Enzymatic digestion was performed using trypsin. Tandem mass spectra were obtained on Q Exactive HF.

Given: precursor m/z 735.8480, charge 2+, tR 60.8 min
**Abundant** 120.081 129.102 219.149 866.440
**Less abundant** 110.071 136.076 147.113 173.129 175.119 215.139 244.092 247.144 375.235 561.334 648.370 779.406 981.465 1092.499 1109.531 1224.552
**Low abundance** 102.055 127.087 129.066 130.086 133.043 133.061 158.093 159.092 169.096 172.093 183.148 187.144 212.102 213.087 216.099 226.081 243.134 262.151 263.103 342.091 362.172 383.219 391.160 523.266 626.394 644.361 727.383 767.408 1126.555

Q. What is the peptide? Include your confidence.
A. VFDQDSMSSVISR (99%)

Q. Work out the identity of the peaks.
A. 120.081 Imm-F, 158.093 y1-NH3, 175.119 y1, 216.099 internal DQ-CO, 219.149 a2, 244.092 internal DQ, 247.144 b2, 262.151 y2, 263.103 internal FD, 362.172 b3, 375.235 y3, 391.160 internal FDQ, 561.334 y5, 648.370 y6, 779.406 y7, 866.440 y8, 981.465 y9, 1092.499 y10-NH3, 1109.531 y10, 1224.552 y11